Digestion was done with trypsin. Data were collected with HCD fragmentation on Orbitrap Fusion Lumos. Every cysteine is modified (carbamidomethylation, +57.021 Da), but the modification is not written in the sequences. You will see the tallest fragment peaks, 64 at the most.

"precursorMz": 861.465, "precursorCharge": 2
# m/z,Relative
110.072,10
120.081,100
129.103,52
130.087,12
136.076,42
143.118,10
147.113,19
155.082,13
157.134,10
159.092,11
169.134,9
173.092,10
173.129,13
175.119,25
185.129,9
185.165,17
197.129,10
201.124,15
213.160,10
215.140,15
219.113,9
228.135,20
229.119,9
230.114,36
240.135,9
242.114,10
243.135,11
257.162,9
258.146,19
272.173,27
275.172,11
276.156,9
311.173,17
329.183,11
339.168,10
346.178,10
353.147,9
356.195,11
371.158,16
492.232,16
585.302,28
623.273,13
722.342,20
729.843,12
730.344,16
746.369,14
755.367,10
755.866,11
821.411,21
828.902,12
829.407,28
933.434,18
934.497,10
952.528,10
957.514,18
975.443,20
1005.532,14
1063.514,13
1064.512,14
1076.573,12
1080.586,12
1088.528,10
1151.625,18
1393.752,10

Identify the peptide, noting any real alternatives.
TQVELAQYQYLLPR, 99%

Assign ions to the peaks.
- imm(Y), 136.076
- y1, 175.119
- b2, 230.114
- y2, 272.173
- b3-H2O, 311.173
- b3, 329.183
- y7, 952.528
- y8, 1080.586
- y9, 1151.625
- y11, 1393.752

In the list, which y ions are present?
y1, y2, y7, y8, y9 and y11.

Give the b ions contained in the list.
b2 and b3.